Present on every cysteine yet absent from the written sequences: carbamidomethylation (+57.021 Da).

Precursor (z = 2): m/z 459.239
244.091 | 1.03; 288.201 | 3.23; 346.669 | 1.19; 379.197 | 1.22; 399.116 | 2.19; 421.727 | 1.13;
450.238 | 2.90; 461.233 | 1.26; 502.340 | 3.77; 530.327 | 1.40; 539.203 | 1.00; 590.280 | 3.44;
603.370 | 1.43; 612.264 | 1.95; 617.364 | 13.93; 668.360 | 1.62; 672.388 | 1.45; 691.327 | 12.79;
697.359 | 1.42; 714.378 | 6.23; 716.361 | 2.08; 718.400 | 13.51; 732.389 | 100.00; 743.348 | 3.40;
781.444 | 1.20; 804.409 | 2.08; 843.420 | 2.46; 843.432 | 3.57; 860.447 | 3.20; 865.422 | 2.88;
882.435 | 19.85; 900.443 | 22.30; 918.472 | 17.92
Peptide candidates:
1. GQDDK(hib)IR (prob. 60%)
2. GQDSELLR (prob. 30%)
Ions assigned (top candidate):
244.09  QD internal
288.20  y2+
399.12  b4-NH3+
421.73  y6-H2O++
450.24  parent-H2O++
502.34  y3+
612.26  b5-H2O+
617.36  y4+
714.38  y5-H2O+
732.39  y5+
743.35  b6+
843.42  y6-NH3+
860.45  y6+

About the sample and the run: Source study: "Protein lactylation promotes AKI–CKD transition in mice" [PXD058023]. Sample: Mus musculus. Recorded for this sample: material: kidney. Proteins were subjected to digestion with trypsin. Spectrometer: timsTOF Pro. The peak lists were processed by MaxQuant, which moves fragments of known charge to their 1+ m/z.